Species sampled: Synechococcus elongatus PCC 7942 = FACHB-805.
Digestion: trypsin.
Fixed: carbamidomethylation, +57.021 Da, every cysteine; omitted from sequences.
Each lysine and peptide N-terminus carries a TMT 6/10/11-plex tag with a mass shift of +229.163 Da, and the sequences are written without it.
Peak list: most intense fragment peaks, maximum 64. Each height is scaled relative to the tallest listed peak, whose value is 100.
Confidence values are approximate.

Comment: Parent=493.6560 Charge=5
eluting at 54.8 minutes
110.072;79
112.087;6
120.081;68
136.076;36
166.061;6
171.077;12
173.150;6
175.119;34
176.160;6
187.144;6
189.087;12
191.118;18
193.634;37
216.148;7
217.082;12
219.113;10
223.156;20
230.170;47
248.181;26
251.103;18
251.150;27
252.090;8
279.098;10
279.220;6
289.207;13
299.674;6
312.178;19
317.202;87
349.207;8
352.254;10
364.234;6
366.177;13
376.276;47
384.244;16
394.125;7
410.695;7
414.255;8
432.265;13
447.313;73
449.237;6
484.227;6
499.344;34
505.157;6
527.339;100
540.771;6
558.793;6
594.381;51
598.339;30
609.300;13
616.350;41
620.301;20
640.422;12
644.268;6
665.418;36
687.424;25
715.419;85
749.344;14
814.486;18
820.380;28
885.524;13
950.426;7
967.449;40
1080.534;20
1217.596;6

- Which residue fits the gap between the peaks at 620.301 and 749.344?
  The gap is 129.043, which matches glutamate (E), residue mass 129.043.

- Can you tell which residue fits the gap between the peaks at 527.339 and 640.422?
  Gap 113.083: leucine or isoleucine (L/I), residue mass 113.084.

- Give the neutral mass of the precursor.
  Neutral mass: 2463.244 Da; formula: (m/z − 1.00728) × 5.

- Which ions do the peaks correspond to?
  Imm-H 110.072
Imm-R-NH3 112.087
Imm-F 120.081
Imm-Y 136.076
y1 175.119
internal TD-CO 189.087
internal FA-CO 191.118
internal TD 217.082
internal FA 219.113
internal IH-CO 223.156
whole tag 230.170
internal DY-CO 251.103
internal IH 251.150
internal DY 279.098
a1 289.207
y2 312.178
b1 317.202
internal IHL 364.234
internal DIH 366.177
internal DYD 394.125
y7 2+ 410.695
b2 414.255
y3 449.237
y8 2+ 484.227
a3 499.344
b3 527.339
y9 2+ 540.771
y10 2+ 609.300
y5 620.301
b4 640.422
y6 749.344
y7 820.380
y8-NH3 950.426
y8 967.449
y9 1080.534
y10 1217.596

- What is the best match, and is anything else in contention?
  SPLLTDYDIHLFAEGNHHR [0.99]
Likely co-fragmented peptide: TTPSVVAFAK, 3+, precursor 493.64. Ions: y1 376.276, b2 432.265, y2 447.313, y3 594.381, b4 616.350, y4 665.418, b5 715.419, b6 814.486, b7 885.524